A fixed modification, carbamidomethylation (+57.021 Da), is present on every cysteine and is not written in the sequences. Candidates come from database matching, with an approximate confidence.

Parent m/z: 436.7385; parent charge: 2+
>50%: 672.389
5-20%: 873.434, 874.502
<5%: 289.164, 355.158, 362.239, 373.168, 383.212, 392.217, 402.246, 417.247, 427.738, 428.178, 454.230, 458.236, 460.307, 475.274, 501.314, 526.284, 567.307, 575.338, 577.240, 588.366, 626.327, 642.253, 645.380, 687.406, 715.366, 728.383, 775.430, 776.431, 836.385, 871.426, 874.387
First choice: AEPDVK(hib)K [tentative, 45%]; or AEPDVKK(hib) [doubtful, 25%]
Peaks accounted for for the first candidate:
* 460.307 = y3
* 575.338 = y4
* 672.389 = y5
* 392.217 = y6-H2O^2
* 427.738 = precursor-H2O^2
* 526.284 = PDVK(hib) internal

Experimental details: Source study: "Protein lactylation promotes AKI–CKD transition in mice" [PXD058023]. The origin of the sample is Mus musculus. Sample conditions: material: kidney. Protein cleavage by trypsin. Instrument of acquisition: timsTOF Pro. Where isotope peaks gave a fragment's charge, it was converted to its singly charged m/z.